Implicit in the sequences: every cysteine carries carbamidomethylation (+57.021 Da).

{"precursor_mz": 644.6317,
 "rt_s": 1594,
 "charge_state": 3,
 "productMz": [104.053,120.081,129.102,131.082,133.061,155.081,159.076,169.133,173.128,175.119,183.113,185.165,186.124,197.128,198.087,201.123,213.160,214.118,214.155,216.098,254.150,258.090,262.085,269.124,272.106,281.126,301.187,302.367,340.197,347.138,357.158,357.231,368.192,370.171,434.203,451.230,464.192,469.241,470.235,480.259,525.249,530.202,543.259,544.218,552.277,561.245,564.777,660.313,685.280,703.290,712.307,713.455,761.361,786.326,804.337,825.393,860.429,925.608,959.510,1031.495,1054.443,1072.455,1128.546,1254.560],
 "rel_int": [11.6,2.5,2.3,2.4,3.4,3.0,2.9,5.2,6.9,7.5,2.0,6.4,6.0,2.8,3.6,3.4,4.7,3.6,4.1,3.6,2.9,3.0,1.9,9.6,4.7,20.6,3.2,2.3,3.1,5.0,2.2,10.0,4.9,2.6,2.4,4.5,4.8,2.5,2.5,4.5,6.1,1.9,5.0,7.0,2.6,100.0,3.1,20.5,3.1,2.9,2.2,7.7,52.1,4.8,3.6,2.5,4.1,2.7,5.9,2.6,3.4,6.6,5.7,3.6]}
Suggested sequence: GTMGPVCTPGNVTVPCER [0.99]
Elemental formula: C78H130N24O27S3 | Precursor mass error: +1.7 ppm | Neutral mass: 1930.873 Da
Ions assigned: 104.053 = M immonium, 131.082 = a2, 155.081 = int(GP), 159.076 = b2, 169.133 = int(PV-CO), 173.128 = int(VT-CO), 175.119 = y1, 183.113 = int(VT-H2O), 186.124 = int(NV-CO), 197.128 = int(PV), 201.123 = int(VT), 214.118 = int(NV), 254.150 = int(GPV), 258.090 = int(PC), 262.085 = int(CT), 269.124 = int(PGN), 272.106 = b3-H2O, 281.126 = y4^2+, 347.138 = b4, 357.158 = int(PVC), 368.192 = int(PGNV), 370.171 = int(TPGN), 464.192 = y3, 469.241 = int(PGNVT), 525.249 = b6-H2O, 543.259 = b6, 544.218 = y4-NH3, 561.245 = y4, 564.777 = y10^2+, 660.313 = y5, 685.280 = b7-H2O, 703.290 = b7, 761.361 = y6, 786.326 = b8-H2O, 804.337 = b8, 860.429 = y7, 1031.495 = y9, 1054.443 = b11-H2O, 1072.455 = b11, 1128.546 = y10, 1254.560 = b13-H2O

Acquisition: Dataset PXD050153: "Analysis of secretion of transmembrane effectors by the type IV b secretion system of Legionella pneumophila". The sample under study is from Legionella pneumophila. Proteins were cut into peptides with trypsin. Peptides were fragmented with HCD and the spectra were recorded on Q Exactive.